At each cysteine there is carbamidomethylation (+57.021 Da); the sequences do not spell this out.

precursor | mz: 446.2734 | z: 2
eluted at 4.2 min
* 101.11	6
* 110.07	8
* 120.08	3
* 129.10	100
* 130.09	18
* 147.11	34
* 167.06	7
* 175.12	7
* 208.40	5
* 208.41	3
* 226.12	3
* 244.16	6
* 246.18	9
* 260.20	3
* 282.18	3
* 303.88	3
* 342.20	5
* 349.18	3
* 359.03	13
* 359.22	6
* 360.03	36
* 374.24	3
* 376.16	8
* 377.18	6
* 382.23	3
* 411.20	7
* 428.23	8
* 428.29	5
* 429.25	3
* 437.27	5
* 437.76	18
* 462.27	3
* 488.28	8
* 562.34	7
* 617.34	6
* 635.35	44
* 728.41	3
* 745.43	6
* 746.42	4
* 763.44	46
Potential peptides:
  KKFNNLK (99%)
Formula: C41H70N12O10
Calculated monoisotopic mass: 890.5338 Da
Precursor mass error: -1.7 ppm
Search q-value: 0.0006
Observed mass: 890.532 Da
Peaks accounted for:
* 101.11	6 <a1>
* 110.07	8 <?>
* 120.08	3 <imm F>
* 129.10	100 <y1-18>
* 130.09	18 <y1-17>
* 147.11	34 <y1>
* 167.06	7 <?>
* 175.12	7 <?>
* 208.40	5 <?>
* 208.41	3 <?>
* 226.12	3 <?>
* 244.16	6 <?>
* 246.18	9 <?>
* 260.20	3 <y2>
* 282.18	3 <?>
* 303.88	3 <?>
* 342.20	5 <?>
* 349.18	3 <?>
* 359.03	13 <?>
* 359.22	6 <?>
* 360.03	36 <?>
* 374.24	3 <y3>
* 376.16	8 <int. FNN>
* 377.18	6 <?>
* 382.23	3 <y6^2>
* 411.20	7 <?>
* 428.23	8 <?>
* 428.29	5 <?>
* 429.25	3 <?>
* 437.27	5 <precursor-18^2>
* 437.76	18 <precursor-17^2>
* 462.27	3 <?>
* 488.28	8 <y4>
* 562.34	7 <?>
* 617.34	6 <?>
* 635.35	44 <y5>
* 728.41	3 <b6-17>
* 745.43	6 <b6>
* 746.42	4 <y6-17>
* 763.44	46 <y6>

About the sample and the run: The origin of the sample is Homo sapiens. The sample: material: right atrium biopsy; clinical group: mitral valve regurgitation; fraction: 11. The digestion used trypsin. The instrument was Q Exactive, and the fragmentation method was HCD.